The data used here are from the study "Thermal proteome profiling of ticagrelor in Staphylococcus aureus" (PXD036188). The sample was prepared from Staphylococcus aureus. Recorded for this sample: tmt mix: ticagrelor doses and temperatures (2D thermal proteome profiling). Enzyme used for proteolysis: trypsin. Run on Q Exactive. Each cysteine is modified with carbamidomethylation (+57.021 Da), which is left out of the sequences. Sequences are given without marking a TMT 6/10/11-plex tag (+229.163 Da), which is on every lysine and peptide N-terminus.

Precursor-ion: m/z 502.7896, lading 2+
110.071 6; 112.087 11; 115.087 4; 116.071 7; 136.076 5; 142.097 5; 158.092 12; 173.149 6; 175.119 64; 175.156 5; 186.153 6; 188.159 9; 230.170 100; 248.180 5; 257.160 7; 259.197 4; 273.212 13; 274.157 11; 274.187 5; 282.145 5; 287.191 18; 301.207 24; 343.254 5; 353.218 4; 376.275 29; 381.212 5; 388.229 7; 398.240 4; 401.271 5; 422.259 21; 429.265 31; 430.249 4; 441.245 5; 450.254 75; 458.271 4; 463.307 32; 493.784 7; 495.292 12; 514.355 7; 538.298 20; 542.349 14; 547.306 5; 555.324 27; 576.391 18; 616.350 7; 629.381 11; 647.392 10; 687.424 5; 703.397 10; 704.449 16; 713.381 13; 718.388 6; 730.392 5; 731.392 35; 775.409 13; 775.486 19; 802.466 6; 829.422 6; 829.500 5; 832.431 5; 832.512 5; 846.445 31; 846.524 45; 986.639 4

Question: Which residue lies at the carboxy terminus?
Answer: Residue: arginine (R).

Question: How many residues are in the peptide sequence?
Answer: Residues: 7.

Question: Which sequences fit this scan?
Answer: GYPPSVR, confident

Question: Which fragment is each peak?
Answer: 112.087 -> R-NH3 immonium; 136.076 -> Y immonium; 158.092 -> y1-NH3; 175.119 -> y1; 230.170 -> whole tag; 257.160 -> y2-NH3; 259.197 -> a1; 274.187 -> y2; 282.145 -> internal-PPS; 287.191 -> b1; 381.212 -> internal-PPSV; 422.259 -> a2; 441.245 -> y4-NH3; 450.254 -> b2; 458.271 -> y4; 493.784 -> precursor-H2O++; 538.298 -> y5-NH3; 547.306 -> b3; 555.324 -> y5; 703.397 -> a5; 713.381 -> b5-H2O; 718.388 -> y6; 731.392 -> b5

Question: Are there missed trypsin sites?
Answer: No.

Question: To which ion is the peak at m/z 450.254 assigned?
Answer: The m/z 450.254 peak is b2, meaning the first 2 residues (GY), charge 1+.

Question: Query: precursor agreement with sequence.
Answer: The calculated value is m/z 502.7900, and the resulting error is -0.7 ppm.